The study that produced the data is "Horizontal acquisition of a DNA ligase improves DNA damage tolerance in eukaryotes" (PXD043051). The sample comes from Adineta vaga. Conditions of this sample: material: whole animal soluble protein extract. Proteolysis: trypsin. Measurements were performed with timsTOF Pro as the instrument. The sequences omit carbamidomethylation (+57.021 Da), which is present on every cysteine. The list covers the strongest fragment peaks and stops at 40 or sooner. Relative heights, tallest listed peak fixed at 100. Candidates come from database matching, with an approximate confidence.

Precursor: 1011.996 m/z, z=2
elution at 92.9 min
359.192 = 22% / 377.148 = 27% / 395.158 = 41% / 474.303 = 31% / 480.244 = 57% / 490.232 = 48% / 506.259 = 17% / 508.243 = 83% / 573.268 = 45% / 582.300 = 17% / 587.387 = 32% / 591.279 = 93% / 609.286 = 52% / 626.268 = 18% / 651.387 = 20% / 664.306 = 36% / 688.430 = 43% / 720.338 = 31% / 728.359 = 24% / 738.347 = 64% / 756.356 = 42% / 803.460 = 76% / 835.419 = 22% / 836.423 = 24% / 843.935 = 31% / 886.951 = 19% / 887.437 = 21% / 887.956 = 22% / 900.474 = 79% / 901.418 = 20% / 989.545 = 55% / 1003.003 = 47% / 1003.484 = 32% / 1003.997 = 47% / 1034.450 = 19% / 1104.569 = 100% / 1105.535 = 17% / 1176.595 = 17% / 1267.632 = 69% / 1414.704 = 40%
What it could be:
* SYSGLTFYDWDTLSLVR	99%
Modified residues: none; Formula: C94H135N21O29; Calculated mass: 2021.9735 Da; Backbone bonds with an ion: 11 of 16; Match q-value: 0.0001; Stretches of unproven order: S1-Y2, S3-G4, S14-R17
Peak identities:
1104.569,y9
591.279,b6-H2O
508.243,b5
803.460,y7
1267.632,y10
738.347,b7-H2O
480.244,a5
989.545,y8
609.286,b6
490.232,b5-H2O
1003.003,prec-H2O++
688.430,y6
756.356,b7
395.158,b4
1414.704,y11
587.387,y5
1003.484,prec-NH3++
474.303,y4
377.148,b4-H2O
728.359,a7
359.192,SGLT internal
901.418,b8-H2O
886.951,y15++
1034.450,b9